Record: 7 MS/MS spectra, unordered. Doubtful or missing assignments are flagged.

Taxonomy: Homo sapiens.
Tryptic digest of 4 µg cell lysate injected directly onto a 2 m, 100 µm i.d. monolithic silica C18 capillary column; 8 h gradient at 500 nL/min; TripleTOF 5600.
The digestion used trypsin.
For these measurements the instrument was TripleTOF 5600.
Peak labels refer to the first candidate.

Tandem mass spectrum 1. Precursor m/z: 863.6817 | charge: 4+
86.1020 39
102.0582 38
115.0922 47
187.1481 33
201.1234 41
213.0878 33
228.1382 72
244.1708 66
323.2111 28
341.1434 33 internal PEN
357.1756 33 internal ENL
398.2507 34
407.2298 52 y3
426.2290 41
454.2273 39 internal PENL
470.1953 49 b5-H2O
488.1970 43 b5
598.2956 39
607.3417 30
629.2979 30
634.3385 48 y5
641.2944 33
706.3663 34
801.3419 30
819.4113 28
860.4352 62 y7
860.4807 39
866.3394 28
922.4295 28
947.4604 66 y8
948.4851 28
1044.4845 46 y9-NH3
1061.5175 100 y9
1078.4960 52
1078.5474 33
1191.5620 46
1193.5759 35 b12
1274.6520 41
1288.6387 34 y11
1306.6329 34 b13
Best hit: AAETDPGMVHLALGSDLTTLGLNLNSPENLYPK (confidence 60%); alternatively anything else (confidence 40%)

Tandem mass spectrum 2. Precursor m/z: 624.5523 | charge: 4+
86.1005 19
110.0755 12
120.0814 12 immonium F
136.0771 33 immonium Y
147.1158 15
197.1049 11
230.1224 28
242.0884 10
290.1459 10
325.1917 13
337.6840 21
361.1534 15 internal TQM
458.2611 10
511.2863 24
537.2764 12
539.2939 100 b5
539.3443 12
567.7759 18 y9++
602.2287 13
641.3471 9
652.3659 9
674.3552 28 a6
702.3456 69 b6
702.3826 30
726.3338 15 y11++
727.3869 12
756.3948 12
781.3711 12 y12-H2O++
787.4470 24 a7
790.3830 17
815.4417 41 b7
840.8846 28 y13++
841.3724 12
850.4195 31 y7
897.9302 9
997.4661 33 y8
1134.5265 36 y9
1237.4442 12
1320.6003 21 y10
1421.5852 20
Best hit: VRGPEYLTQMWHFMC[+57.0215]DALIK (confidence 90%)

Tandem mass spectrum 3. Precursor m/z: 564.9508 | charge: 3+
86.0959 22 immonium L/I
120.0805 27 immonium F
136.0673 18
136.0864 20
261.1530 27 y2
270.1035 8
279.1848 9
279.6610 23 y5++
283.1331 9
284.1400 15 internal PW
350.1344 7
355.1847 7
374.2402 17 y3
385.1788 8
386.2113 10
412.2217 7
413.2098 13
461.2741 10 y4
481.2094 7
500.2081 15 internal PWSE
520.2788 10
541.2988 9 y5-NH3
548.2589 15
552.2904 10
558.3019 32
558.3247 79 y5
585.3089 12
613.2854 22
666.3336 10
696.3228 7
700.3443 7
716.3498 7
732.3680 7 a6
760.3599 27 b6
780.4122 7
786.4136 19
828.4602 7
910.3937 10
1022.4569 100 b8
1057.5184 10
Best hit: IPWSEFFDLPSLNK (confidence 90%)

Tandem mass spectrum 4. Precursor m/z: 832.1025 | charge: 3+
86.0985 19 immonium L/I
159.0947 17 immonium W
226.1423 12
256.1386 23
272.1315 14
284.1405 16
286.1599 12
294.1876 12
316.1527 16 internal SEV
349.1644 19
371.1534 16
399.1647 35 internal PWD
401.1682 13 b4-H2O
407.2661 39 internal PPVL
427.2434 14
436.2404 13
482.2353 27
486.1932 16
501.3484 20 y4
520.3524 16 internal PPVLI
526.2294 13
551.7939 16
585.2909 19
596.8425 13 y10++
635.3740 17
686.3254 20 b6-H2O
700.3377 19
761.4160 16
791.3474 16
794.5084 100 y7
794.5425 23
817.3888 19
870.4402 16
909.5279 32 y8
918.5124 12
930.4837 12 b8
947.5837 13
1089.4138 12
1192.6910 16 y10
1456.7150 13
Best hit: TTSEVWLIDGLSPWDPPVLIQK (confidence 60%); alternatively anything else (confidence 40%)

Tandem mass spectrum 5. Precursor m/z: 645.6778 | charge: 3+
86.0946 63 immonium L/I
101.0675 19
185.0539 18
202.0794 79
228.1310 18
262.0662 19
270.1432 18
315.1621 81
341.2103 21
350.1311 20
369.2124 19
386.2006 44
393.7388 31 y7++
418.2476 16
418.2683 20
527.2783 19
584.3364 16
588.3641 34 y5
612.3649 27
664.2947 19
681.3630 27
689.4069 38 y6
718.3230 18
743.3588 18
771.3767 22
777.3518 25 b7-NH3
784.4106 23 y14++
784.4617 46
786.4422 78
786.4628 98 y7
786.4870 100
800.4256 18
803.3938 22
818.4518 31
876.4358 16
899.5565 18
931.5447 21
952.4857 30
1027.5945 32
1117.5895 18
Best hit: RNPQSPNLQNPTVTLQK (confidence 90%)

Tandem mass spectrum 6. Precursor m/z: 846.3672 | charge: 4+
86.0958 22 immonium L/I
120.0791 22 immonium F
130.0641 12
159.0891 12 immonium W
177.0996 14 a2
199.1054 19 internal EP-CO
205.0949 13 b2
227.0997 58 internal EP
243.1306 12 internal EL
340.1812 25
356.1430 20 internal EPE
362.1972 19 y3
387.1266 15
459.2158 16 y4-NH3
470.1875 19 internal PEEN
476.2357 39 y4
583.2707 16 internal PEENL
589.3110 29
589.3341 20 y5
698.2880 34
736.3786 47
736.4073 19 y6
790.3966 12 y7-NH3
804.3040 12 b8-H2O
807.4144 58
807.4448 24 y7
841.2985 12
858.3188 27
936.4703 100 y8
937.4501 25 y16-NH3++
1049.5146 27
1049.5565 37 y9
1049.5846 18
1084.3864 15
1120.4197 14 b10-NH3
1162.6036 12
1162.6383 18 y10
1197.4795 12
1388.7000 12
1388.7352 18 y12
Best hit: GFTDADNTWEPEENLDC[+57.0215]PELIEAFLNSQK (confidence 90%)

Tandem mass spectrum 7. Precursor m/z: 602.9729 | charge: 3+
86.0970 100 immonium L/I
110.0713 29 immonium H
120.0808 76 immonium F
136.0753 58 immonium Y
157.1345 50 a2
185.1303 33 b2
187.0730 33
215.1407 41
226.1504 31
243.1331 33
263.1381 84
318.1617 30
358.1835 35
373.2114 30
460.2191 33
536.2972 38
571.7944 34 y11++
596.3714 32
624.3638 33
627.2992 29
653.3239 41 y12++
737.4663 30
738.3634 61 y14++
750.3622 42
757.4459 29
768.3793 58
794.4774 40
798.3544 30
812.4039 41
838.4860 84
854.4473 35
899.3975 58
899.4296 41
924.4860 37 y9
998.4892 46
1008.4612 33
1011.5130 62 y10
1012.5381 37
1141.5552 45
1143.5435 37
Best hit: ALFGLYMSASHIASNPK (confidence 90%)